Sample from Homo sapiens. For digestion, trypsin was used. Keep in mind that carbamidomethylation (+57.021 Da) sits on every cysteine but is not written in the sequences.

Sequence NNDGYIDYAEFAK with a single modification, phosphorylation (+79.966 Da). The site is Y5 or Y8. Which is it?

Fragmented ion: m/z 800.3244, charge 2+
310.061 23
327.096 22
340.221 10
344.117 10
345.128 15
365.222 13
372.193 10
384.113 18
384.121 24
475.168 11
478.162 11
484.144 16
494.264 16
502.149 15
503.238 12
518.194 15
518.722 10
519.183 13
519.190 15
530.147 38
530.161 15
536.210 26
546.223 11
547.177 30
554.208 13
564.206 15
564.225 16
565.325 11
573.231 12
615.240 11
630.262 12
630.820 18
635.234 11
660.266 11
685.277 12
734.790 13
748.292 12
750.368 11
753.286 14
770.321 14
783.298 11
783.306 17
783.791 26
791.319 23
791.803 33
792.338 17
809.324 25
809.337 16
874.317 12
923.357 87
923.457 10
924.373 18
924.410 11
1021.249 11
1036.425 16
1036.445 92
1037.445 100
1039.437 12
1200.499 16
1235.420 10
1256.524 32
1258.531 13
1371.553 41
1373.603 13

The fragment evidence, b5 at 564.206, y7 at 923.357 and y8 at 1036.445, agrees with Y8 but not with Y5. Y8 is the modified position, so the peptide reads NNDGYIDY(ph)AEFAK.

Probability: 0.99
Identified fragments: [(365.222, "y3"), (494.264, "y4"), (923.357, "y7"), (1036.445, "y8"), (518.722, "y8^2+"), (1256.524, "y10"), (1371.553, "y11"), (344.117, "b3"), (564.206, "b5"), (1235.420, "b10"), (734.790, "y12-17^2+"), (327.096, "b3-17"), (384.113, "b4-17"), (547.177, "b5-17"), (660.266, "b6-17"), (536.210, "a5"), (791.319, "p-18^2+"), (791.803, "p-17^2+"), (1037.445, "y8 isotope")]